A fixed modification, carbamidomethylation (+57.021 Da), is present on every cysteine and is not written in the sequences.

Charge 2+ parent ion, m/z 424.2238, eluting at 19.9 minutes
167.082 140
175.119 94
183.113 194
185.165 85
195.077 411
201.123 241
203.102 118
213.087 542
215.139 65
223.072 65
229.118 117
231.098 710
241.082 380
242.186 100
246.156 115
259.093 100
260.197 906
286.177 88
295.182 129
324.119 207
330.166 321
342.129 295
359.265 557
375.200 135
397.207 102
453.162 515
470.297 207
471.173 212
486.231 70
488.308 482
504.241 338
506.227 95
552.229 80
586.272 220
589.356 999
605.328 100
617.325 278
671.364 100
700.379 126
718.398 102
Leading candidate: EETEVLK 0.99
Mass error: -0.5 ppm
Share of listed intensity explained: 59%
From protein: Uncharacterized protein aq_1259 (aq_1259, O67300)
Precursor neutral mass: 846.433 Da
Order taken from the database: L6-K7
Peak assignments: 589.356: y5, 260.197: y2, 231.098: a2, 359.265: y3, 488.308: y4, 241.082: b2-H2O, 330.166: internal TEV, 342.129: b3-H2O, 201.123: internal EV-CO, 471.173: b4-H2O, 470.297: y4-H2O, 295.182: y5++, 229.118: internal EV, 718.398: y6, 242.186: y2-H2O, 259.093: b2, 286.177: y5-H2O++

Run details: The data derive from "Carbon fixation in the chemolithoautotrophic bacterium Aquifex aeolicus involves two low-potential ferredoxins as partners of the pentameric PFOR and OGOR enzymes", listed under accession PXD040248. The material is from Aquifex aeolicus. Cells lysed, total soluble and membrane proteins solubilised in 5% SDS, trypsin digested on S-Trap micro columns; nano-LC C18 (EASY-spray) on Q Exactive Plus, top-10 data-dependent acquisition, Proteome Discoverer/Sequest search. Sample conditions: strain: VF5; material: cells; medium: SME mineral medium with thiosulfate under H2/CO2; time: late exponential phase; extract: total protein extract (5% SDS), S-Trap digestion. Protease: trypsin. Fragmentation by HCD.